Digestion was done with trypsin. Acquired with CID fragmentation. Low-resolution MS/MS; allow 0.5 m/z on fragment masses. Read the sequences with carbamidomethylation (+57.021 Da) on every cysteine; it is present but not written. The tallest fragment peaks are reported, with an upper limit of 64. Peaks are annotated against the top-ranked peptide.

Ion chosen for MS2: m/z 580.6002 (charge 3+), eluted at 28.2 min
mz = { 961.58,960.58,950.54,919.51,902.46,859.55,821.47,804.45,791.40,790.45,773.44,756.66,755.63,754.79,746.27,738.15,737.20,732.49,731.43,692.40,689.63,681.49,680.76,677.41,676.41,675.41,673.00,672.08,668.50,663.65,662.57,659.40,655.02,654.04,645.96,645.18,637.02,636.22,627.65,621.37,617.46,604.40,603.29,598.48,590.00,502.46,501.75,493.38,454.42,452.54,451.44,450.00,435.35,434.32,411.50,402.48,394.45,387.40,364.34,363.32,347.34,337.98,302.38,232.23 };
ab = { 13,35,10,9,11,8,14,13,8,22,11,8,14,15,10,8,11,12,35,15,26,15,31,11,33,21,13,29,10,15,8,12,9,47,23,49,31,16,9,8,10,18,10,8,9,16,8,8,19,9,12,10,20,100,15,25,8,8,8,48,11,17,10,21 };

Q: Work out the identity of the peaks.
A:
232.23,y2
363.32,y3
434.32,y4
676.41,y6
790.45,y7
919.51,y8
493.38,b4
621.37,b5
692.40,b6
821.47,b7
411.50,b7(2+)
950.54,b8
590.00,b10(2+)
654.04,b11(2+)
689.63,b12(2+)
659.40,y6-NH3
604.40,b5-NH3
675.41,b6-NH3
364.34,y3 isotope
435.35,y4 isotope
677.41,y6 isotope
791.40,y7 isotope

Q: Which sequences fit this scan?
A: QVHQQAEENNQAMGR
Confidence: 99%